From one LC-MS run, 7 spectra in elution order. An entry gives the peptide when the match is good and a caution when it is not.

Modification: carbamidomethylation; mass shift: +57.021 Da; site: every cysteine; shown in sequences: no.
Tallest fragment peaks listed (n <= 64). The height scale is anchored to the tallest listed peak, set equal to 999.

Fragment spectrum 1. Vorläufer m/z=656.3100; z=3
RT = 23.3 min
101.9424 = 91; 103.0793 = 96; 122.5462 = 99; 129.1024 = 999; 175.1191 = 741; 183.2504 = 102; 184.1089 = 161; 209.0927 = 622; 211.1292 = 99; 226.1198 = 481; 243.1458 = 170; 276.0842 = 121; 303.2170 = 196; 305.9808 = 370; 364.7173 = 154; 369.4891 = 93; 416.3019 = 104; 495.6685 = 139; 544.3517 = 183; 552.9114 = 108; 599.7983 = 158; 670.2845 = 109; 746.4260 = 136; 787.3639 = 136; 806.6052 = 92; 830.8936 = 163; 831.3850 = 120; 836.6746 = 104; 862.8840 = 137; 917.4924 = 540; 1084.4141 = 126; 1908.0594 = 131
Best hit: NKSNEDQSM(+15.99)GNW(+15.99)QIKR 40%
Neutral mass: 1965.908 Da
Fragment annotation: 175.1191 is y1 | 917.4924 is y7 | 226.1198 is b2-NH3 | 303.2170 is y2 | 544.3517 is y4 | 243.1458 is b2 | 862.8840 is y14++ | 746.4260 is y5 | 670.2845 is b6-H2O | 416.3019 is y3

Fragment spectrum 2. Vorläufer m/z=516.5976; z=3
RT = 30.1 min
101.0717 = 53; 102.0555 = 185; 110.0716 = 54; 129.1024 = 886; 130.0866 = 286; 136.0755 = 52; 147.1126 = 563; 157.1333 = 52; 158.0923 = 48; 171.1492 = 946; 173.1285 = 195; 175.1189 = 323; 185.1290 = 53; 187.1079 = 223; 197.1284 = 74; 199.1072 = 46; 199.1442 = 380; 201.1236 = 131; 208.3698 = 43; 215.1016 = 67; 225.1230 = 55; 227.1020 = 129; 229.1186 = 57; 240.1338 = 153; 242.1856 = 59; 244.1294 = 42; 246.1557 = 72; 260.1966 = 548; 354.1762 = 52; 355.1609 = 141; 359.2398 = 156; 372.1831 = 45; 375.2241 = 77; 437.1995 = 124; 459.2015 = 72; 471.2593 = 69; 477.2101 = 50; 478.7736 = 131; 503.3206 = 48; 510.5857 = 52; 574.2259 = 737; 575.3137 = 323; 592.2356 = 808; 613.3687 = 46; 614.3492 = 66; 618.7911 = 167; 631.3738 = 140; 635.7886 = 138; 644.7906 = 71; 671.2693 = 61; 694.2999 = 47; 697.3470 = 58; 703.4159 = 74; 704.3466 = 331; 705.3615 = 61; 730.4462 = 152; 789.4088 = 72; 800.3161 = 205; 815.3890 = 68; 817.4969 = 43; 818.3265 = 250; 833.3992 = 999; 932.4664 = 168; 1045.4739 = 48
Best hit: (+42.01)-RYDDPEVQKDIK 80%
Neutral mass: 1546.771 Da
Fragment annotation: 129.1024 is y1-H2O | 592.2356 is b4 | 574.2259 is b4-H2O | 147.1126 is y1 | 260.1966 is y2 | 130.0866 is y1-NH3 | 818.3265 is b6 | 800.3161 is b6-H2O | 102.0555 is immonium E | 730.4462 is y6 | 631.3738 is y5 | 635.7886 is b10-H2O++ | 478.7736 is y8++ | 375.2241 is y3 | 459.2015 is b7++ | 644.7906 is b10++ | 471.2593 is internal VQKD | 614.3492 is y5-NH3 | 671.2693 is b5-H2O | 242.1856 is y2-H2O | 697.3470 is internal PEVQKD | 101.0717 is immonium Q | 136.0755 is immonium Y | 510.5857 is p-H2O+++ | 477.2101 is b3 | 1045.4739 is b8 | 503.3206 is y4 | 613.3687 is y5-H2O

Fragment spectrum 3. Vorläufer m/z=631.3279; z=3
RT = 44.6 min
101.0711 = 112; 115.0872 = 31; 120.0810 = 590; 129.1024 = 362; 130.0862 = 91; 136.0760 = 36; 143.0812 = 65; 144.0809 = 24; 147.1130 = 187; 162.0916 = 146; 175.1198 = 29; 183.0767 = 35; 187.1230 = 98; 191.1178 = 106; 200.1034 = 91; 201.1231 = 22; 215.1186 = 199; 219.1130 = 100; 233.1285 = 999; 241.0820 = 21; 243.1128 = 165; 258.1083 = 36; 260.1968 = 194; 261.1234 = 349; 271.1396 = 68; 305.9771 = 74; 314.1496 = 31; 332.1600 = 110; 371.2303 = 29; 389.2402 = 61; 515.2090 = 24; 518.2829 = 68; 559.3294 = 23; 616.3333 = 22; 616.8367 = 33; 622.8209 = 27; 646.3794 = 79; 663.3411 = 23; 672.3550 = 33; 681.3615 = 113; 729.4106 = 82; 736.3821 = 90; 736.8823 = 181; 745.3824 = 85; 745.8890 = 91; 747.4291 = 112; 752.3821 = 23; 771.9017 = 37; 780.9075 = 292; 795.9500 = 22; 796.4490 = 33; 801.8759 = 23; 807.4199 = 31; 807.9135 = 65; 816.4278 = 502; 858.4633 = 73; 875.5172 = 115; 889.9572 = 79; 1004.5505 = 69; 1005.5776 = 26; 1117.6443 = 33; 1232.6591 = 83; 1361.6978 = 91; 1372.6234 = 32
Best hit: (+42.01)-AFAAQEDLEKTKEELK 75%
Neutral mass: 1890.962 Da
Fragment annotation: 233.1285 is a2 | 120.0810 is immonium F | 816.4278 is y14++ | 129.1024 is y1-H2O | 261.1234 is b2 | 780.9075 is y13++ | 260.1968 is y2 | 147.1130 is y1 | 736.8823 is y12-NH3++ | 243.1128 is b2-H2O | 875.5172 is y7 | 681.3615 is y11++ | 101.0711 is immonium Q | 747.4291 is y6 | 332.1600 is b3 | 191.1178 is internal FA-CO | 219.1130 is internal FA | 1361.6978 is y11 | 200.1034 is internal AQ | 130.0862 is y1-NH3 | 745.8890 is y12++ isotope | 736.3821 is y12-H2O++ | 745.3824 is y12++ | 1232.6591 is y10 | 729.4106 is y6-H2O | 889.9572 is y15++ | 646.3794 is y5 | 1004.5505 is y8 | 271.1396 is internal AAQ | 518.2829 is y4 | 807.9135 is y14-NH3++ | 143.0812 is internal AA | 389.2402 is y3 | 771.9017 is y13-H2O++ | 258.1083 is internal QE | 1117.6443 is y9 | 616.8367 is y10++ | 672.3550 is y11-H2O++ | 115.0872 is internal AA-CO | 314.1496 is b3-H2O | 807.4199 is y14-H2O++ | 371.2303 is y3-H2O | 559.3294 is y9++ | 752.3821 is b13++

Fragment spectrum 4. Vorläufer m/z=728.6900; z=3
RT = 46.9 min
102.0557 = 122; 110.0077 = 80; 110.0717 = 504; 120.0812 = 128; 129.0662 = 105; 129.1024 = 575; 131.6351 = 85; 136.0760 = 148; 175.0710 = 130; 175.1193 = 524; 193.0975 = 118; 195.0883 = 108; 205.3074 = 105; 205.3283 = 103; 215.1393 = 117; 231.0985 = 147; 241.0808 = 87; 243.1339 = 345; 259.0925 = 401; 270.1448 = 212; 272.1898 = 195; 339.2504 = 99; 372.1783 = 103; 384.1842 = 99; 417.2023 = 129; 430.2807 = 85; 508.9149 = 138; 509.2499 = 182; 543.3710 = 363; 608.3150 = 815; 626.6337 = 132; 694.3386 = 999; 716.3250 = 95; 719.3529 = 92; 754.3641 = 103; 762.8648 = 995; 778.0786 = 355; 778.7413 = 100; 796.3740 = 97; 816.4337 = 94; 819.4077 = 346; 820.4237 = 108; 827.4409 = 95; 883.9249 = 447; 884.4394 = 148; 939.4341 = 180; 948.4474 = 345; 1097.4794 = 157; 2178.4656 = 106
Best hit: SSLEELHGDANWGEDLRVR as its M+1 isotope 99%
Monoisotopic mass: 2182.0403 Da
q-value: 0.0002
Neutral mass: 2183.048 Da (M+1 peak)
Fragment annotation: 694.3386 is y12++ | 762.8648 is y13++ | 608.3150 is y10++ | 175.1193 is y1 | 110.0717 is immonium H | 883.9249 is y15++ | 259.0925 is internal EE | 543.3710 is y4 | 819.4077 is y14++ | 243.1339 is internal LE | 948.4474 is y16++ | 270.1448 is b3-H2O | 272.1898 is y4++ | 939.4341 is y16-H2O++ | 231.0985 is internal EE-CO | 175.0710 is b2 | 417.2023 is b4 | 102.0557 is immonium E | 215.1393 is internal LE-CO | 195.0883 is internal HG | 754.3641 is y13-NH3++ | 372.1783 is internal LEE | 796.3740 is b7 | 827.4409 is y7-NH3 | 241.0808 is internal EE-H2O | 430.2807 is y3

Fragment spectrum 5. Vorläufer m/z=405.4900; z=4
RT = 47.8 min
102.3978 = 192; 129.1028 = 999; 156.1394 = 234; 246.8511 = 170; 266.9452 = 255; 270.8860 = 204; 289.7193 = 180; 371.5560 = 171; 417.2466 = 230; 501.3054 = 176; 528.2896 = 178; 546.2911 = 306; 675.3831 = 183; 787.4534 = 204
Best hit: LDKYPTLLKELER as its M+1 isotope 80%
Neutral mass: 1617.931 Da (M+1 peak)
Fragment annotation: 546.2911 is y4 | 417.2466 is y3 | 787.4534 is y6 | 501.3054 is y8++

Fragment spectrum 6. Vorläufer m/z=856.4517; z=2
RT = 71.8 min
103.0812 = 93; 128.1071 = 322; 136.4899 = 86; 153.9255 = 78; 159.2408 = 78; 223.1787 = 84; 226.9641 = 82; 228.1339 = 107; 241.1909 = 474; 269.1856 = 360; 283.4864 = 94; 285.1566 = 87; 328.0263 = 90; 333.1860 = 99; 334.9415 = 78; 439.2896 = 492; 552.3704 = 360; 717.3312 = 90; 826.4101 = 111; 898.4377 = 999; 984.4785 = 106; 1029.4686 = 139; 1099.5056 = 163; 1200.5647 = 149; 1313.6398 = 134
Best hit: (+42.01)-LILGLMMPPAHYDAK 40%
Neutral mass: 1710.889 Da
Fragment annotation: 898.4377 is y8 | 439.2896 is b4 | 241.1909 is a2 | 552.3704 is b5 | 269.1856 is b2 | 128.1071 is a1 | 1029.4686 is y9

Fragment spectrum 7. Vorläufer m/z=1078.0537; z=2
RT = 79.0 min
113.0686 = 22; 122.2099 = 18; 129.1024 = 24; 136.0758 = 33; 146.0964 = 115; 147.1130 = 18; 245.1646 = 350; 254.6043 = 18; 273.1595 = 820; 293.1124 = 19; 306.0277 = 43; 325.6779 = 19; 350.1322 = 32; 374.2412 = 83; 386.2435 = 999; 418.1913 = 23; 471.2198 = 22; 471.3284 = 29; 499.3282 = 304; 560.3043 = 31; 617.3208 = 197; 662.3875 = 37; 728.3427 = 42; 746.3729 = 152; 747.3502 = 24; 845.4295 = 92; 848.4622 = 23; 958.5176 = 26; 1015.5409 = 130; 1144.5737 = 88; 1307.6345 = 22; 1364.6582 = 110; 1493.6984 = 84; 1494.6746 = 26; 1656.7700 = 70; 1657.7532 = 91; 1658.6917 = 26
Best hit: (+26.02)-VFLIYEGYEGLVEGGENIK 85%
Monoisotopic mass: 2154.0885 Da
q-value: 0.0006
Neutral mass: 2154.093 Da
Fragment annotation: 386.2435 is b3 | 273.1595 is b2 | 245.1646 is a2 | 499.3282 is b4 | 617.3208 is y6 | 746.3729 is y7 | 1015.5409 is y10 | 1364.6582 is y13 | 845.4295 is y8 | 1144.5737 is y11 | 1493.6984 is y14 | 374.2412 is y3 | 1656.7700 is y15 | 662.3875 is b5 | 136.0758 is immonium Y | 350.1322 is internal YEG | 560.3043 is y5 | 471.3284 is a4 | 958.5176 is y9 | 129.1024 is y1-H2O | 747.3502 is y14++ | 848.4622 is b7 | 1307.6345 is y12 | 293.1124 is internal YE | 147.1130 is y1

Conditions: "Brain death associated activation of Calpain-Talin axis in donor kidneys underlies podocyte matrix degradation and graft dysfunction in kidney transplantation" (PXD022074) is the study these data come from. The sample was prepared from Homo sapiens. Enzymatic digestion was performed using trypsin. Analysis was carried out on Q Exactive HF.